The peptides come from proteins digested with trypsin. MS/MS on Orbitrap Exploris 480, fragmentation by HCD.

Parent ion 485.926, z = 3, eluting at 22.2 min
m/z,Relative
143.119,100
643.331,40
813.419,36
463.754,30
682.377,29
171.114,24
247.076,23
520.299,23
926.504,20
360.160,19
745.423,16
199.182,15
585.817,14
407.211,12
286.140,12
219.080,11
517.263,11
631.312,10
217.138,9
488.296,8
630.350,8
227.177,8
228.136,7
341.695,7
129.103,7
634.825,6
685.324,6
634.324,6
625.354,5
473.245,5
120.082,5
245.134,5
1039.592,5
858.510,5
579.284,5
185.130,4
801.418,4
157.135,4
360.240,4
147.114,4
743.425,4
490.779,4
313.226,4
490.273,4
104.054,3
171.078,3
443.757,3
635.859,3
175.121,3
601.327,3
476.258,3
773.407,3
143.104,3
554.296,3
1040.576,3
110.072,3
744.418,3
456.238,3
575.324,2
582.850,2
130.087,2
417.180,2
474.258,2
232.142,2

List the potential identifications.
#1 GIDMIIMGHQGRK, confident

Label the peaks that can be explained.
104.054 imm M, 110.072 imm H, 129.103 y1-H2O, 130.087 y1-NH3, 143.119 a2, 147.114 y1, 171.114 b2, 199.182 internal II-CO, 217.138 internal MI-CO, 219.080 internal DM-CO, 227.177 internal II, 245.134 internal MI, 247.076 internal DM, 286.140 b3, 341.695 y6²⁺, 360.160 internal IDM, 360.240 y3, 407.211 y7²⁺, 417.180 b4, 463.754 y8²⁺, 473.245 internal IDMI, 488.296 y4, 520.299 y9²⁺, 585.817 y10²⁺, 625.354 y5, 634.324 y11-H2O²⁺, 634.825 y11-NH3²⁺, 643.331 y11²⁺, 682.377 y6, 813.419 y7, 926.504 y8, 1039.592 y9

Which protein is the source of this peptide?
Universal stress protein (C3Y92_02010, A0A4P6HG37, Solidesulfovibrio carbinolicus), residues 100 to 112.

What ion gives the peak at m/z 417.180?
m/z: 417.180 | Ion: b4 | Description: the first 4 residues (GIDM), charge 1+